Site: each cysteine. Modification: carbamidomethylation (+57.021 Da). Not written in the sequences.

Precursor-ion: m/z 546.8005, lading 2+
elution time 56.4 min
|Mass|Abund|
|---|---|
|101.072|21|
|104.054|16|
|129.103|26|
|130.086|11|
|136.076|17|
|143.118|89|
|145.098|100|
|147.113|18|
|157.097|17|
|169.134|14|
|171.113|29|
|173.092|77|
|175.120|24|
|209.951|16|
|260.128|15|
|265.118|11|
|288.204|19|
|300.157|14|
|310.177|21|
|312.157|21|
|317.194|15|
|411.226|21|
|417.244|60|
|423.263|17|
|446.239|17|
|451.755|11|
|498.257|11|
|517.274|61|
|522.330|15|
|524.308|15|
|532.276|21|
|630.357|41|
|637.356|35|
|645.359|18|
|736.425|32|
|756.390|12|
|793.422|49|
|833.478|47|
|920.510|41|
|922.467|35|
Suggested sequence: TASPVDVLYK [0.99]
PTMs: none; Formula: C50H81N11O16; Precursor mass error: +0.2 ppm; Bond coverage: 8 of 9; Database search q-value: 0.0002; Organism: Clostridioides difficile; Precursor neutral mass: 1091.586 Da; Stretches of unproven order: T1-A2
Marked peaks: a2 at 145.098 | b2 at 173.092 | y7(2+) at 417.244 | y7 at 833.478 | y8 at 920.510 | y5 at 637.356 | y6 at 736.425 | y1-H2O at 129.103 | y2 at 310.177 | int PVDV at 411.226 | int PVD at 312.157 | y1 at 147.113 | imm. Y at 136.076 | y3 at 423.263 | b3 at 260.128 | y4 at 522.330 | int PVDVL at 524.308 | y1-NH3 at 130.086 | y8-H2O(2+) at 451.755

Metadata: Sampled organism(s): Clostridioides difficile 630. Spore protein pellets in 8 M urea/100 mM NH4HCO3, sonicated, reduced (TCEP), alkylated (iodoacetamide), digested with Lys-C then trypsin, C18 desalted; nLC-1000 coupled to Q Exactive HF, DDA. Sample conditions: strain: 630; material: spores; extract: total spore proteins, urea 8 M. Cleavage enzyme: trypsin. Tandem mass spectra were obtained on Q Exactive HF by means of HCD fragmentation.